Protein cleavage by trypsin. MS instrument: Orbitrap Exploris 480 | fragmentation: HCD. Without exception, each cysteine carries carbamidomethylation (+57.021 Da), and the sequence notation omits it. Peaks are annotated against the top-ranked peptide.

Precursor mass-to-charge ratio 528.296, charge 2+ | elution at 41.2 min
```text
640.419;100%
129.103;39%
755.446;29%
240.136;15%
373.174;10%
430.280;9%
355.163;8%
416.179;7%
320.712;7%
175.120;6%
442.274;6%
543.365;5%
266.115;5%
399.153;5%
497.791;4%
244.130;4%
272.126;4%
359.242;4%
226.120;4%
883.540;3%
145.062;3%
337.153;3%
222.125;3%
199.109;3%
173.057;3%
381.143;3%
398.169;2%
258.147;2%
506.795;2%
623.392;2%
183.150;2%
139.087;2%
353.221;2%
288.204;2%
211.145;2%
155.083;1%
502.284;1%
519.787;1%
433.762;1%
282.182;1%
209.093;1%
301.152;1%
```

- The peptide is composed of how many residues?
  A total of 9 residues.

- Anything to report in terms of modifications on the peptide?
  Yes, report carbamylation on the N-terminus.

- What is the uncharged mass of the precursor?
  1054.577 Da, where the mass equals 2 times (m/z − 1.00728).

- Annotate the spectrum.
  145.062 (a(1)), 173.057 (b(1)), 175.120 (y(1)), 183.150 (internal PL-CO), 211.145 (internal PL), 244.130 (internal KD), 282.182 (internal PLA), 288.204 (y(2)), 301.152 (b(2)), 320.712 (y(6)²⁺), 353.221 (internal PLAA), 359.242 (y(3)), 398.169 (b(3)-H2O), 399.153 (b(3)-NH3), 416.179 (b(3)), 430.280 (y(4)), 433.762 (y(8)-NH3²⁺), 442.274 (y(8)²⁺), 519.787 (precursor-NH3²⁺), 543.365 (y(5)), 623.392 (y(6)-NH3), 640.419 (y(6)), 755.446 (y(7)), 883.540 (y(8))

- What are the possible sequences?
  - [Carbamyl]-EKDPLAALR - 85%

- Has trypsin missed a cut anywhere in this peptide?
  The number of missed sites is 1: after K2.

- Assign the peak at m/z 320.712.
  m/z 320.712: y(6)²⁺, the last 6 residues (PLAALR), charge 2+.

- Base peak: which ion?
  The peak at m/z 640.419 belongs to y(6), i.e. the last 6 residues (PLAALR), charge 1+.